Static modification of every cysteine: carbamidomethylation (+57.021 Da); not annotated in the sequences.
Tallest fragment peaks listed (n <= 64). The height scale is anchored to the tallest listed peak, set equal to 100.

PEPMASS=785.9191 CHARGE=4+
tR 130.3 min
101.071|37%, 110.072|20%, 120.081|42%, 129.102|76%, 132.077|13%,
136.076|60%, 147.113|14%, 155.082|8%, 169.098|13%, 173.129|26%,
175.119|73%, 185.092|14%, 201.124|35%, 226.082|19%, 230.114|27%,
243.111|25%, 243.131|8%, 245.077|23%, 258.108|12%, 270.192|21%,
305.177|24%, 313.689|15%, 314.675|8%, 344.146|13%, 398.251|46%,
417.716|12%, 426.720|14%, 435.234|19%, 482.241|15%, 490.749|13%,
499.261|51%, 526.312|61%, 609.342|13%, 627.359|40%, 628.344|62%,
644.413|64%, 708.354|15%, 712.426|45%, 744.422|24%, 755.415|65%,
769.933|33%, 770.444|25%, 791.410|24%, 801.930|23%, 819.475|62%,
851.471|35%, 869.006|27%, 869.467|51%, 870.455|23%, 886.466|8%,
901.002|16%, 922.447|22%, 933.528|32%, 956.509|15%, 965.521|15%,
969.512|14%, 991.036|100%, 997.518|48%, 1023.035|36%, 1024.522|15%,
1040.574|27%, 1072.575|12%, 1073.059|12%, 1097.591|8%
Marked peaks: y17-CH4SO 2+ 991.04 | y1 175.12 | b6 755.42 | y5 644.41 | y14-CH4SO 2+ 819.48 | b4 526.31 | b7 869.47 | b8 2+ 499.26 | b8 997.52 | b3 398.25 | y12-CH4SO 2+ 712.43 | b5 627.36 | Q immonium 101.07 | y17 2+ 1023.04 | y14 2+ 851.47 | y13-CH4SO 2+ 769.93 | y16-CH4SO 2+ 933.53 | internal QT 230.11 | y18-CH4SO 2+ 1040.57 | y15-CH4SO 2+ 869.01 | internal QN 243.11 | y12 2+ 744.42 | b5-H2O 2+ 305.18 | internal DE 245.08 | y13 2+ 801.93 | b2 270.19 | b7 2+ 435.23 | y15 2+ 901.00 | y16-H2O 2+ 956.51 | y16 2+ 965.52 | b7-NH3 2+ 426.72 | b5-H2O 609.34 | internal VDE 344.15 | b8-NH3 2+ 490.75 | y18 2+ 1072.58
Interpretation: RLQQTQNQVDEVVDIM[Oxidation]RVNVDKVLER 0.99
Precursor error: +2.1 ppm | Matched intensity: 66% | Species: Homo sapiens | Precursor neutral mass: 3139.647 Da | Order taken from the database: R1-L2, I15-D21, K22-E25

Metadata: Source organism: Homo sapiens. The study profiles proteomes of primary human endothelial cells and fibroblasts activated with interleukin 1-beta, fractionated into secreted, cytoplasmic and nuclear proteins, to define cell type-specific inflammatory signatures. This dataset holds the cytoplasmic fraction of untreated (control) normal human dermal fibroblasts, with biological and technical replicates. Conditions of this sample: material: primary fibroblasts; treatment: untreated control; extract: cytoplasmic fraction; method: LC-MS/MS data-dependent, Q Exactive, label-free. The proteins had been digested by trypsin. Fragmentation type: HCD.